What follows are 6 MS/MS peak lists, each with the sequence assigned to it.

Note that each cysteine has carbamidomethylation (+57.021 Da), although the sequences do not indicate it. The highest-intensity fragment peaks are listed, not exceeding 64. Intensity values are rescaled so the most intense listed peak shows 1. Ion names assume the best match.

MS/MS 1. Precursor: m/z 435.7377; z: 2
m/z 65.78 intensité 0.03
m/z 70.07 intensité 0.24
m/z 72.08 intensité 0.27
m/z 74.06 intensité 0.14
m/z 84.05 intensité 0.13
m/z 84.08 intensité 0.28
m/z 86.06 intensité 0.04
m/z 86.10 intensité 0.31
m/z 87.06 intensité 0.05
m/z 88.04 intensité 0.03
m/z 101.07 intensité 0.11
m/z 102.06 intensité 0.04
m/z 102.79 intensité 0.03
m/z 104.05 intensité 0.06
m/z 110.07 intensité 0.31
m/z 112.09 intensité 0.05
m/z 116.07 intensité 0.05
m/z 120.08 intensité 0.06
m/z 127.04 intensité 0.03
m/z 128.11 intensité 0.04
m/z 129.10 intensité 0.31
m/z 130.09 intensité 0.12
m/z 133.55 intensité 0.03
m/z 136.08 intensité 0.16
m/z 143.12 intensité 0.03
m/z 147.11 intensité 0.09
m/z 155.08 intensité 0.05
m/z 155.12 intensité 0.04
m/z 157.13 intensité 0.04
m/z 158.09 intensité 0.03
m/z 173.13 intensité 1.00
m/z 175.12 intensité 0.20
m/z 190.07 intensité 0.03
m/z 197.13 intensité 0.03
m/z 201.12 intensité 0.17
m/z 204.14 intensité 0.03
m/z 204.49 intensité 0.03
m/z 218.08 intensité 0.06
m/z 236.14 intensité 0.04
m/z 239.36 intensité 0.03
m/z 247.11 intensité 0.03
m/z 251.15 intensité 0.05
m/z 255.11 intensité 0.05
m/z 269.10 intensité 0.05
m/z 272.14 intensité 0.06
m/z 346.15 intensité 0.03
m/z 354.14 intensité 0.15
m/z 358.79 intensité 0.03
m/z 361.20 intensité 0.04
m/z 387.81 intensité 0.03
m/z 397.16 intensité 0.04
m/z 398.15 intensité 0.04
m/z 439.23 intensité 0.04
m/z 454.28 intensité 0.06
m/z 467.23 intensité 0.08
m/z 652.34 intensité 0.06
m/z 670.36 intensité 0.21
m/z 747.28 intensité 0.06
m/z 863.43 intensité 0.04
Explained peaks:
147.11,y1
204.14,y2
454.28,y4
670.36,y6
201.12,b2
129.10,y1-H2O
130.09,y1-NH3
652.34,y6-H2O
74.06,a1
173.13,a2
251.15,int HL
354.14,int TDH
467.23,int TDHL
72.08,V immonium
84.08,K-NH3 immonium
86.10,L/I immonium
88.04,D immonium
110.07,H immonium
Rank 1: TVTDHLGK
Conf.: high, 85%

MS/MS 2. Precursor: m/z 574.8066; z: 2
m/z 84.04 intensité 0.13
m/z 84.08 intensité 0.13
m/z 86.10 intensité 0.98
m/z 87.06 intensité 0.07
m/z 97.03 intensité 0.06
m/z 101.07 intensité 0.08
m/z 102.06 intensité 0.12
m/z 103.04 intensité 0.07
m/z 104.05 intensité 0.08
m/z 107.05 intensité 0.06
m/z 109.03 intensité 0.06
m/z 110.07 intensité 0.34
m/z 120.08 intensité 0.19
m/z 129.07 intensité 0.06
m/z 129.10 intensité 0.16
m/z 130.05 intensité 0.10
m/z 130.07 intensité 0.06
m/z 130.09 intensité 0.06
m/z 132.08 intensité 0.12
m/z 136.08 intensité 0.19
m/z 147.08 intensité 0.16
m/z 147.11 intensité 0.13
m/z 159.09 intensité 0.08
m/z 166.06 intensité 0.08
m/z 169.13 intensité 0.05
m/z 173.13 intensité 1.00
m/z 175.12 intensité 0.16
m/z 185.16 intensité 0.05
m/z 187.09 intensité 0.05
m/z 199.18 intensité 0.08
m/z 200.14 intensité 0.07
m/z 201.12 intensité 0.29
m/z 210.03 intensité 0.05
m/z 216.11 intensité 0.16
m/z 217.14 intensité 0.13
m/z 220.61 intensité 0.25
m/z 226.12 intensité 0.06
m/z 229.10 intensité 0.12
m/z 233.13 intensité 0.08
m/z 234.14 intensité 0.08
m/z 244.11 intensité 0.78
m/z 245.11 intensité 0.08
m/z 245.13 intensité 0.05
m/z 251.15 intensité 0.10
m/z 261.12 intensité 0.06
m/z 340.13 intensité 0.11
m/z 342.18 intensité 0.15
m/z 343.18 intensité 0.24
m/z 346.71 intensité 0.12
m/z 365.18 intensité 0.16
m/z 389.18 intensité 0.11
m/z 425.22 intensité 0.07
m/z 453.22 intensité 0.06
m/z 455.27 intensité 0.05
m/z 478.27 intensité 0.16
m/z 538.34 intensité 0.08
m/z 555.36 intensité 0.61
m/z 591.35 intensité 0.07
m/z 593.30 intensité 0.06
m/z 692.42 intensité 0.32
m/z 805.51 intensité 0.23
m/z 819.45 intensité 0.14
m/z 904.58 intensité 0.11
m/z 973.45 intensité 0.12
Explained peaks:
147.11,y1
234.14,y2
365.18,y3
478.27,y4
591.35,y5
819.45,y7
201.12,b2
129.10,y1-H2O
130.09,y1-NH3
173.13,a2
342.18,int PMI
455.27,int PMII
84.04,E-H2O immonium
84.08,K-NH3 immonium
86.10,L/I immonium
102.06,E immonium
104.05,M immonium
Rank 1: SIEPMIIMSK
Conf.: very high, 99%

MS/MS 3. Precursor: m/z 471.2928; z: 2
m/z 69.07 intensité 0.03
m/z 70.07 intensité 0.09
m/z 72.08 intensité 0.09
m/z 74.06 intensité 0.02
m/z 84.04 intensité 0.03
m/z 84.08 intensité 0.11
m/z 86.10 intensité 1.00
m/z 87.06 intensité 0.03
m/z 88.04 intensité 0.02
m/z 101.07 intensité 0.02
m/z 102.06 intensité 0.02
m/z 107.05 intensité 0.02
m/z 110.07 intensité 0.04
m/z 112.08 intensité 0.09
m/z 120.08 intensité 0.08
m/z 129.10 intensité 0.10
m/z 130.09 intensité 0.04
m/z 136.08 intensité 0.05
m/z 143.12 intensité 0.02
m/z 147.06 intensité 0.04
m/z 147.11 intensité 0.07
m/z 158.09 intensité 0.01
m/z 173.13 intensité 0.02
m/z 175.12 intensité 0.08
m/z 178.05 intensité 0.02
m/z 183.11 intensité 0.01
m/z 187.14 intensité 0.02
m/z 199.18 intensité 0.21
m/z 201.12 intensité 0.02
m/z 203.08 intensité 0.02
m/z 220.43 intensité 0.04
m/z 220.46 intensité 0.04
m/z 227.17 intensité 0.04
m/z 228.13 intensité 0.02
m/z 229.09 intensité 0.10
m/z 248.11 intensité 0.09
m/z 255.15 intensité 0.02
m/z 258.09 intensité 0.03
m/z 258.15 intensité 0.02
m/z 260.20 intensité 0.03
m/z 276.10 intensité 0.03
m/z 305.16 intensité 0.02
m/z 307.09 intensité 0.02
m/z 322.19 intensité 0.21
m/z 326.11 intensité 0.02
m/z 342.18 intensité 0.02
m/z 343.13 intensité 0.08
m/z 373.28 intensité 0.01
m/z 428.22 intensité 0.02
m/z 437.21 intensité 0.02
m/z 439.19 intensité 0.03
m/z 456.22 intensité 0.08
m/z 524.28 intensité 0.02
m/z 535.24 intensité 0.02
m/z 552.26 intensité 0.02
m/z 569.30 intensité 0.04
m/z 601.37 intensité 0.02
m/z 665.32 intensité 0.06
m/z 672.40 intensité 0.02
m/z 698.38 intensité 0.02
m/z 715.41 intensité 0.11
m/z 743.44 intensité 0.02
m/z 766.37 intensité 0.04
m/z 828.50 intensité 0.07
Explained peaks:
147.11,y1
260.20,y2
373.28,y3
601.37,y5
715.41,y6
828.50,y7
227.17,b2
569.30,b5
129.10,y1-H2O
130.09,y1-NH3
698.38,y6-NH3
199.18,a2
228.13,int LN
229.09,int NN
342.18,int LNN
343.13,int NNN
456.22,int LNNN
84.08,K-NH3 immonium
86.10,L/I immonium
87.06,N immonium
Rank 1: ILNNNILK
Conf.: very high, 98%

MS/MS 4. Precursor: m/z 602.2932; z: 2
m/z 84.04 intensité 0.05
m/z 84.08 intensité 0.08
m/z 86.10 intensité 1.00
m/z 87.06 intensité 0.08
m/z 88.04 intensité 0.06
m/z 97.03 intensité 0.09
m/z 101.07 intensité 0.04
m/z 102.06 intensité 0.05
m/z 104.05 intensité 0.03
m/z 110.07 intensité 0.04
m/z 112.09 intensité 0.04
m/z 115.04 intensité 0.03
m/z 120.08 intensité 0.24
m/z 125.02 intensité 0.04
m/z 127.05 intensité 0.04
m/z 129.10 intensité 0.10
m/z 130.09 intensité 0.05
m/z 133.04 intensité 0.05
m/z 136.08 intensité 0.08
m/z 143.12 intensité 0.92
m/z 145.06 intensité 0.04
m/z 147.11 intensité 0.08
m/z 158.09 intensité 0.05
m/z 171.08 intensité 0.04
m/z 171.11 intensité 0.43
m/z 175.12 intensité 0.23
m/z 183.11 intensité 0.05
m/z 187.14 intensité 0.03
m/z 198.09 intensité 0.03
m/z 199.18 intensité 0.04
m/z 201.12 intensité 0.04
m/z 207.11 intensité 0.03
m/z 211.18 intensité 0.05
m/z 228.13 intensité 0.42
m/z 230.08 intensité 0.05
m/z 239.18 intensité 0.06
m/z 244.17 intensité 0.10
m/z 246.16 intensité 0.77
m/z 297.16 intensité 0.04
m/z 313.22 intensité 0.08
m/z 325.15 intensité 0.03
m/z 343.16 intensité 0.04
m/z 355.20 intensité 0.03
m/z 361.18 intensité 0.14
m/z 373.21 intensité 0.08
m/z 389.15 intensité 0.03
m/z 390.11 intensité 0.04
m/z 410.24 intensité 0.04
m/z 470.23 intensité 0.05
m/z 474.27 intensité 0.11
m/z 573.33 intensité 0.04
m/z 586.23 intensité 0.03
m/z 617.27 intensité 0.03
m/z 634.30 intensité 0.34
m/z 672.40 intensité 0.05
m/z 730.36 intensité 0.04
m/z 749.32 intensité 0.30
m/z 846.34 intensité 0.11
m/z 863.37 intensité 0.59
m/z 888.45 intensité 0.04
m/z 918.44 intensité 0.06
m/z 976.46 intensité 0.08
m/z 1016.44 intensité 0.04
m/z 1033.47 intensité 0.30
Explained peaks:
175.12,y1
246.16,y2
361.18,y3
474.27,y4
634.30,y5
749.32,y6
863.37,y7
976.46,y8
1033.47,y9
171.11,b2
228.13,b3
158.09,y1-NH3
617.27,y5-NH3
846.34,y7-NH3
1016.44,y9-NH3
143.12,a2
230.08,int ND
343.16,int LND
389.15,int DCL
390.11,int NDC
86.10,L/I immonium
87.06,N immonium
88.04,D immonium
112.09,R-NH3 immonium
133.04,C(cam) immonium
Rank 1: GLGLNDCLDAR
Conf.: very high, 99%

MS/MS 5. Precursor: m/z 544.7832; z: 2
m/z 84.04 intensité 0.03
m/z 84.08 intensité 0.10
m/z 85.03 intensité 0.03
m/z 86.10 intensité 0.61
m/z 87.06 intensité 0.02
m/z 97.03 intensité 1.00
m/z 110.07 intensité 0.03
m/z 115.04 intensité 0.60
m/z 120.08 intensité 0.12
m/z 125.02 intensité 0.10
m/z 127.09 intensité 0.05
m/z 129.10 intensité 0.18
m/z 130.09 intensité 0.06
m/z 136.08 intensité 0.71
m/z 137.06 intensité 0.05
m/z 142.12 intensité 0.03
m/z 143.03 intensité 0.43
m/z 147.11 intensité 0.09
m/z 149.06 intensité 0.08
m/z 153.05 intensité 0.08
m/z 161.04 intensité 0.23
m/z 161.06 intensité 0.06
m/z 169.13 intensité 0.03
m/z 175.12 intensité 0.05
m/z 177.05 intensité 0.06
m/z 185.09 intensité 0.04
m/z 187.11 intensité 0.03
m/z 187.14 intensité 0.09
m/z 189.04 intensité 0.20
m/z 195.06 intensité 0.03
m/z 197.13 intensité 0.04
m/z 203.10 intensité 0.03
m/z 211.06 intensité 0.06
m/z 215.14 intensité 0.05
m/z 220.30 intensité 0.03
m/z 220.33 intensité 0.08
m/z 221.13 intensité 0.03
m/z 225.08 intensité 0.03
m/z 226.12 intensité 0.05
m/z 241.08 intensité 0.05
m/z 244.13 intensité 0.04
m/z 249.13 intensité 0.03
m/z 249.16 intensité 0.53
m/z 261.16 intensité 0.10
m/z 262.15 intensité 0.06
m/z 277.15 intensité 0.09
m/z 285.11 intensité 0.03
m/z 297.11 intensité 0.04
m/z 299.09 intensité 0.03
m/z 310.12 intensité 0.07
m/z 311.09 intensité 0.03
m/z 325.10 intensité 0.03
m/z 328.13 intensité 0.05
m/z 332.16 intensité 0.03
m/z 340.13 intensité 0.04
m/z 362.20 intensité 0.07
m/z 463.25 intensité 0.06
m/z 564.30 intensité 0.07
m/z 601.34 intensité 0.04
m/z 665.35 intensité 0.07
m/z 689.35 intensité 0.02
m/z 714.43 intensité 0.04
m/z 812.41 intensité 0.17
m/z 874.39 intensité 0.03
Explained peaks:
147.11,y1
261.16,y2
362.20,y3
463.25,y4
564.30,y5
665.35,y6
812.41,y7
277.15,b2
129.10,y1-H2O
130.09,y1-NH3
244.13,y2-NH3
249.16,a2
84.08,K-NH3 immonium
86.10,L/I immonium
87.06,N immonium
120.08,F immonium
136.08,Y immonium
Rank 1: YIFTTTTNK
Conf.: very high, 99%

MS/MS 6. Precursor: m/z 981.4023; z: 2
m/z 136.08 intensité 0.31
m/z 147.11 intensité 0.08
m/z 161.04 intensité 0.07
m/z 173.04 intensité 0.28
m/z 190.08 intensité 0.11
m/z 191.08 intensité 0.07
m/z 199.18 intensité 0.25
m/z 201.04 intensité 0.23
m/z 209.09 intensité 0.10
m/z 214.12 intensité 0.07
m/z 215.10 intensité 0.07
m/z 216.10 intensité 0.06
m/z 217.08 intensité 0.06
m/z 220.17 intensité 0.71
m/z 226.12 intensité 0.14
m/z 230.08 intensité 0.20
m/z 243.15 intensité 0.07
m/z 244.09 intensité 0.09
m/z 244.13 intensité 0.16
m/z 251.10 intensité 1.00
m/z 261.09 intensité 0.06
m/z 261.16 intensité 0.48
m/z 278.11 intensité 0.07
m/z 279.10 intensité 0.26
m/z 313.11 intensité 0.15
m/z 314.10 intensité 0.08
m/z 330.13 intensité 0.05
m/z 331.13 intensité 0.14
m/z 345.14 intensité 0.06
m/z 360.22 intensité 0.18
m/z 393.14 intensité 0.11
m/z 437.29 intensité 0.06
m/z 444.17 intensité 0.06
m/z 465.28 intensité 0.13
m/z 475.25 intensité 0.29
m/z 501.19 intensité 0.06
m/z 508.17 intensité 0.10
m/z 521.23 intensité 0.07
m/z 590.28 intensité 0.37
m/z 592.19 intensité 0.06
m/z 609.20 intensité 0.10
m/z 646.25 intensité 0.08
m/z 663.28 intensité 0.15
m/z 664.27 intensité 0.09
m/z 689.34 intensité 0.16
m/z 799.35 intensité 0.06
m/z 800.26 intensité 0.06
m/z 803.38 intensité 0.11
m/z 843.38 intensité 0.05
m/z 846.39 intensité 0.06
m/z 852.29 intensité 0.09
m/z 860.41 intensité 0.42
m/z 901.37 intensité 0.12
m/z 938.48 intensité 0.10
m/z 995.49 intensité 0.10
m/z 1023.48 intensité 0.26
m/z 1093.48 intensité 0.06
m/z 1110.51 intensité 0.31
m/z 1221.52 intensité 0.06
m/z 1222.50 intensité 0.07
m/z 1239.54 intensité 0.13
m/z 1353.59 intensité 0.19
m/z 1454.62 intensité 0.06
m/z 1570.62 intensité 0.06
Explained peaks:
147.11,y1
261.16,y2
360.22,y3
475.25,y4
590.28,y5
689.34,y6
803.38,y7
860.41,y8
1023.48,y9
1110.51,y10
1239.54,y11
1353.59,y12
1454.62,y13
279.10,b2
393.14,b3
508.17,b4
609.20,b5
852.29,b7
243.15,y2-H2O
244.13,y2-NH3
843.38,y8-NH3
1093.48,y10-NH3
1221.52,y11-H2O
1222.50,y11-NH3
261.09,b2-H2O
592.19,b5-NH3
251.10,a2
214.12,int NV
215.10,int VD
216.10,int TN
217.08,int DT
230.08,int ND
244.09,int NE
278.11,int YN
313.11,int NDT-H2O
330.13,int VDD
331.13,int NDT
345.14,int TNE
444.17,int NVDD
136.08,Y immonium
Rank 1: DYNDTNESYGNVDDVNK
Conf.: very high, 99%

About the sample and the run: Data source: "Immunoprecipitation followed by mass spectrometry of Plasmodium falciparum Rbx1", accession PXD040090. The sample derives from Plasmodium falciparum 3D7. Sample conditions: treatment: Myc-Trap immunoprecipitation; extract: anti-Myc immunoprecipitate eluate. Peptides were generated by digestion with trypsin. These are HCD spectra acquired on Q Exactive HF.